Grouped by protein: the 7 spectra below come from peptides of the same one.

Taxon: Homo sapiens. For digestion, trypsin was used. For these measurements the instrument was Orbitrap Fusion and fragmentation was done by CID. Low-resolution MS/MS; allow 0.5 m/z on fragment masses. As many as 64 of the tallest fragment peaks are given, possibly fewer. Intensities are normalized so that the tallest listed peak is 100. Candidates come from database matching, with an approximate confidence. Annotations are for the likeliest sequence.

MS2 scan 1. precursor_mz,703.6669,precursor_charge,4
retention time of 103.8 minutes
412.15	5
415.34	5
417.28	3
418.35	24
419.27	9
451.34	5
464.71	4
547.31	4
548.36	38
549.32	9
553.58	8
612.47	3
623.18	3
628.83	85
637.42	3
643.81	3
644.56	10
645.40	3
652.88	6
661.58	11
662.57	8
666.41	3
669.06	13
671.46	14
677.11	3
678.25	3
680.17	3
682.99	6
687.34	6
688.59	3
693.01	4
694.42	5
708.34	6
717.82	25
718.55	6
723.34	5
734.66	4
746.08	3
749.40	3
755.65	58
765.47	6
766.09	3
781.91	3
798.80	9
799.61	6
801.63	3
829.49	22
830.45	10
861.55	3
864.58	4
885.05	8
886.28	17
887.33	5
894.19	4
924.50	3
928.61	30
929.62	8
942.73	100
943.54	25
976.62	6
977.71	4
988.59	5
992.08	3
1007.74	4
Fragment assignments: y1 +K[+304.2071] (451.34), y2 +P (548.36), y3 +L (661.58), y10^3 (553.58), y12^2 +PE (942.73), y12^3 (628.83), b1 +[+304.2071]-L (418.35), b6 (928.61), b16^3 (755.65), b3 or y3-17 (644.56), y4 or y17^3 (798.80), b5 or y10^2 (829.49), b1 isotope (419.27), y2 isotope (549.32), b6 isotope (929.62)
Suggested sequence: [+304.2071]-LPEGQVPEGAGLK[+304.2071]EHLPK[+304.2071] (0.99)

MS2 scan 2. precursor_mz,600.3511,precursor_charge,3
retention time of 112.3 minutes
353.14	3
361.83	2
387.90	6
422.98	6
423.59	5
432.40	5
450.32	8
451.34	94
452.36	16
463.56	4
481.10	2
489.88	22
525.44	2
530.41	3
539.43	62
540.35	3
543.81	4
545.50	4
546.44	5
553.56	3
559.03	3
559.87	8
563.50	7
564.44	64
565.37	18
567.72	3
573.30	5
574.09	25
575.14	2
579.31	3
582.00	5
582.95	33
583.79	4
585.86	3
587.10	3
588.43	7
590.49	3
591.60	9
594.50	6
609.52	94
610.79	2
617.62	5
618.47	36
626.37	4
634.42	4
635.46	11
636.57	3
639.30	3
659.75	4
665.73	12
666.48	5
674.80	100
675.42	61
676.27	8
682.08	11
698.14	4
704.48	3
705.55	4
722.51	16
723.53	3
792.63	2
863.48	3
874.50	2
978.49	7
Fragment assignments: y1 +K[+304.2071] (451.34), y2 +L (564.44), y3 +A (635.46), y4 +S (722.51), b3 +[+304.2071]-SIE (634.42), b6 +ASA (863.48), b7 +D (978.49), b7^2 (489.88), b8^2 +V (539.43), b9^2 +S (582.95), b10^2 +A (618.47), b11^2 +L (674.80), y2-18 (546.44), b10-18^2 (609.52), y1 isotope (452.36), y2 isotope (565.37), y3 isotope (636.57), y4 isotope (723.53)
Suggested sequence: [+304.2071]-SIEASADVSALK[+304.2071] (0.99)

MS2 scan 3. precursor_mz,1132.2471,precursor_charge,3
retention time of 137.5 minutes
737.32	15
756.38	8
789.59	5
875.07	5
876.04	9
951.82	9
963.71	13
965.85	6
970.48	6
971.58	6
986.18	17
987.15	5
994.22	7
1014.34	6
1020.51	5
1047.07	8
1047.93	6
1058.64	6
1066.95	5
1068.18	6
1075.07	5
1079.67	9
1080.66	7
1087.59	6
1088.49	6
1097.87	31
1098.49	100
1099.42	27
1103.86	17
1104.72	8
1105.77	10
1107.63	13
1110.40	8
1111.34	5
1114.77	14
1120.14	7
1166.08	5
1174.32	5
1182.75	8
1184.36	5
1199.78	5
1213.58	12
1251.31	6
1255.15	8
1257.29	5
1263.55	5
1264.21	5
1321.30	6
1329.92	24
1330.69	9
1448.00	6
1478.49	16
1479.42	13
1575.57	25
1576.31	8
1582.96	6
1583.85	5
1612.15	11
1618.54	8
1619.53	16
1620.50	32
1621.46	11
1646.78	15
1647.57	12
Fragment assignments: y6 (756.38), y8 +TI (970.48), y13^2 (951.82), y20^2 (1329.92), b4 (737.32), b8 (1107.63), b12^2 (963.71), b16^2 (1213.58), b17^2 +T (1263.55), b22^2 (1575.57)
Suggested sequence: [+304.2071]-STEDGAELEEQK[+304.2071]LQEETITFFDAR (0.99)

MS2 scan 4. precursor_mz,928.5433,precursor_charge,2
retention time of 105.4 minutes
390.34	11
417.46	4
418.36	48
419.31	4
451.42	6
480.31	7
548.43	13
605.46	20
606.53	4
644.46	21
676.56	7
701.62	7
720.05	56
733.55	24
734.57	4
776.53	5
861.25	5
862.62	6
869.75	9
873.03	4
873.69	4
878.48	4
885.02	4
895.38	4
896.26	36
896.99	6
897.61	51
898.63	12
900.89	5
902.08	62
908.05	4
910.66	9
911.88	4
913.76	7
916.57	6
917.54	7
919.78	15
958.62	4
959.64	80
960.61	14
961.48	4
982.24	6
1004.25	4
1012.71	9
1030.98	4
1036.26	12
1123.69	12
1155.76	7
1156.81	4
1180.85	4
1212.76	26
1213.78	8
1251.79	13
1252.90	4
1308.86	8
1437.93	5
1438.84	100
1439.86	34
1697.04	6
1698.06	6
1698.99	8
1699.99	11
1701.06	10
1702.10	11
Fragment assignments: y1 +K[+304.2071] (451.42), y2 +P (548.43), y3 +G (605.46), y4 +A (676.56), y5 +G (733.55), y6 +E (862.62), y7 +P (959.64), y7^2 (480.31), y9 +PV (1155.76), y10 +G (1212.76), y12 +PE (1438.84), y12^2 (720.05), b1 +[+304.2071]-L (418.36), b3 +PE (644.46), b4 +G (701.62), b6 +PV (897.61), b8 +PE (1123.69), b9 +G (1180.85), b10 +A (1251.79), b11 +G (1308.86), a1 (390.34), prec-18^2 (919.78), b1 isotope (419.31), y3 isotope (606.53), y5 isotope (734.57), b6 isotope (898.63), y7 isotope (960.61), y9 isotope (1156.81), y10 isotope (1213.78), b10 isotope (1252.90), y12 isotope (1439.86)
Suggested sequence: [+304.2071]-LPEGPVPEGAGPK[+304.2071] (0.99)

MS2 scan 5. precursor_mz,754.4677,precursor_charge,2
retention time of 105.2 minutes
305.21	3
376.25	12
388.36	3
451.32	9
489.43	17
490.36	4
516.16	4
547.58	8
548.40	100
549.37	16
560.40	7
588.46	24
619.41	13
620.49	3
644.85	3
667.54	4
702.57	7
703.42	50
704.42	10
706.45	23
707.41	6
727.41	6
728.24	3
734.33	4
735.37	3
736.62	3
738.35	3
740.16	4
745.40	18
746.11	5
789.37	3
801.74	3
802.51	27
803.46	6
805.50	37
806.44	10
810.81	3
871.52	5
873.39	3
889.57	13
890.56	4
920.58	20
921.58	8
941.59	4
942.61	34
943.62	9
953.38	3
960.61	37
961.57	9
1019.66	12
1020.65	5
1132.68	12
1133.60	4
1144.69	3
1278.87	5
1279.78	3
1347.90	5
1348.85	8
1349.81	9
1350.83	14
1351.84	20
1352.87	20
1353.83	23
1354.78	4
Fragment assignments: y1 +K[+304.2071] (451.32), y2 +P (548.40), y3 +A (619.41), y4 +S (706.45), y5 +V (805.50), y6 +D (920.58), y7 +V (1019.66), y8 +L (1132.68), b1 +[+304.2071]-A (376.25), b2 +L (489.43), b3 +V (588.46), b4 +D (703.42), b5 +V (802.51), b6 +S (889.57), b7 +A (960.61), b6-18 (871.52), b7-18 (942.61), a3 (560.40), prec-18^2 (745.40), b2 isotope (490.36), y2 isotope (549.37), y3 isotope (620.49), b4 isotope (704.42), y4 isotope (707.41), b5 isotope (803.46), y5 isotope (806.44), b6 isotope (890.56), y6 isotope (921.58), b7-18 isotope (943.62), b7 isotope (961.57), y7 isotope (1020.65), y8 isotope (1133.60)
Suggested sequence: [+304.2071]-ALVDVSAPK[+304.2071] (0.99)

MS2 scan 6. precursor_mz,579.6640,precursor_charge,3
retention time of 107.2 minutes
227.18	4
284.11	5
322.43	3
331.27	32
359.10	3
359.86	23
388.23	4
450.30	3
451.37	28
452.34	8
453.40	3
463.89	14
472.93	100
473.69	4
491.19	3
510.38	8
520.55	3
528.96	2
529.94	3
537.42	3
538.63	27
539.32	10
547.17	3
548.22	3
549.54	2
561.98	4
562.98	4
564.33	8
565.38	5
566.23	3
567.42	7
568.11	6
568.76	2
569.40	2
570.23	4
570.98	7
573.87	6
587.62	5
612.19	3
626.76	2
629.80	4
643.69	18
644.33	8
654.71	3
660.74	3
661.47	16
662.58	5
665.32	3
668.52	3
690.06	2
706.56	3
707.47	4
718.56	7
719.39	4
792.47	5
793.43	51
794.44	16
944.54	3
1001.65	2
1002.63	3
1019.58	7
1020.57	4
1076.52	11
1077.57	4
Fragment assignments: y1 +K[+304.2071] (451.37), y2 +L (564.33), y3 +P (661.47), y3^2 (331.27), y4 +G (718.56), y4^2 (359.86), y6 +PE (944.54), y6^2 (472.93), b3 +[+304.2071]-WSS (665.32), b4 +Q (793.43), b6 +PE (1019.58), b6^2 (510.38), b7 +G (1076.52), b7^2 (538.63), b9^2 +PL (643.69), y6-18^2 (463.89), y1 isotope (452.34), y3 isotope (662.58), y4 isotope (719.39), b4 isotope (794.44), b6 isotope (1020.57), b7 isotope (1077.57)
Suggested sequence: [+304.2071]-WSSQPEGPLK[+304.2071] (0.99)

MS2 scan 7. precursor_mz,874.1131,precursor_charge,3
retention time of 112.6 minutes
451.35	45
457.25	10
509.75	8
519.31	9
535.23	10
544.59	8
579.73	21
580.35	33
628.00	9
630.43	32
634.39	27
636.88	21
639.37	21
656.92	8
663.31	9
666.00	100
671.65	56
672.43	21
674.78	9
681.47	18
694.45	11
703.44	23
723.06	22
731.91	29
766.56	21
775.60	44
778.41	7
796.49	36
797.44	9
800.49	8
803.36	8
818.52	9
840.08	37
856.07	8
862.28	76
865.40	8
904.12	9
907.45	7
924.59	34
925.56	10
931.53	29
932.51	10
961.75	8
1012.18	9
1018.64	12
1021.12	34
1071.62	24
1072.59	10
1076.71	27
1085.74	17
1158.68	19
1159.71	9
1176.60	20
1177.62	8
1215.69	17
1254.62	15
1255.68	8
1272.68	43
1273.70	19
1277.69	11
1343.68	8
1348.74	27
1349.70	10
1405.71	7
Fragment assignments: y1 +K[+304.2071] (451.35), y2 +E (580.35), y3 +T (681.47), y4 +D (796.49), y5 +Q (924.59), y6 +F (1071.62), y7 +S (1158.68), y8 +G (1215.69), y9 +G (1272.68), y9^2 (636.88), y10 +A (1343.68), b2 +[+304.2071]-DV (519.31), b3 +D (634.39), b5 +PS (818.52), b6 +L (931.53), b7 +S (1018.64), b7^2 (509.75), b9 +SA (1176.60), b10 +T (1277.69), b10^2 (639.37), b11 +A (1348.74), b11^2 (674.78), b12 +G (1405.71), b13^2 +G (731.91), b14^2 +S (775.60), b18^2 (1021.12), b19^2 +E (1085.74), y4-18 (778.41), y5-17 (907.45), y9-18 (1254.62), b5-18 (800.49), b10-18^2 (630.43), b11-18^2 (666.00), b12-18^2 (694.45), b14-18^2 (766.56), b15-18^2 (840.08), b16-18^2 (904.12), b17-18^2 (961.75), b18-18^2 (1012.18), b19-18^2 (1076.71), b12^2 or a4 (703.44), y11^2 or b13-18^2 (723.06), y4 isotope (797.44), y5 isotope (925.56), b6 isotope (932.51), y6 isotope (1072.59), y7 isotope (1159.71), b9 isotope (1177.62), y9 isotope (1273.70), b11 isotope (1349.70)
Suggested sequence: [+304.2071]-DVDPSLSSATAGGSFQDTEK[+304.2071] (0.99)

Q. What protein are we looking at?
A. Protein AHNAK2 (AHNAK2, Q8IVF2).